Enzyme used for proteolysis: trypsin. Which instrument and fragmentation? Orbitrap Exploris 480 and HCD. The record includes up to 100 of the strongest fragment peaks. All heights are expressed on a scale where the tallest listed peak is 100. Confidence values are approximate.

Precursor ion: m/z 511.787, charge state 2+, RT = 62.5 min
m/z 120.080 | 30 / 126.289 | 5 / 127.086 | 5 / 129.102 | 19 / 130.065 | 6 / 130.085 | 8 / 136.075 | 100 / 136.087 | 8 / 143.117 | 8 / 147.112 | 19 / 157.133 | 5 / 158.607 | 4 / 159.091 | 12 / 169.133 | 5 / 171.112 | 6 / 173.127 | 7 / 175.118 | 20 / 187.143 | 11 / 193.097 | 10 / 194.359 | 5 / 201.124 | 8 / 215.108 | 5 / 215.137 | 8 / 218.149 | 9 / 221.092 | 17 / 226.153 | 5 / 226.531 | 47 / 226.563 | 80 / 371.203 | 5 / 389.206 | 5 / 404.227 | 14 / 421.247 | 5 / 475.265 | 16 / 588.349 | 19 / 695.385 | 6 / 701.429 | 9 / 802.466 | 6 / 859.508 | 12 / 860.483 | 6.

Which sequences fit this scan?
1. YGTLIAWAK (99%)

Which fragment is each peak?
{"136.075": "imm. Y", "129.102": "y1-18", "147.112": "y1", "588.349": "y5", "221.092": "b2", "475.265": "y4", "404.227": "y3", "159.091": "imm. W", "859.508": "y8", "187.143": "internal TL-28", "193.097": "a2", "218.149": "y2", "701.429": "y6", "130.085": "y1-17", "215.137": "internal TL", "201.124": "y2-17", "421.247": "y8-18^2"}

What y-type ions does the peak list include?
y1, y2, y3, y4, y5, y6 and y8.

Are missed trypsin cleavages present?
No, none.

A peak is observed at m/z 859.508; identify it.
m/z 859.508 is identified as y8, representing the last 8 residues (GTLIAWAK), charge 1+.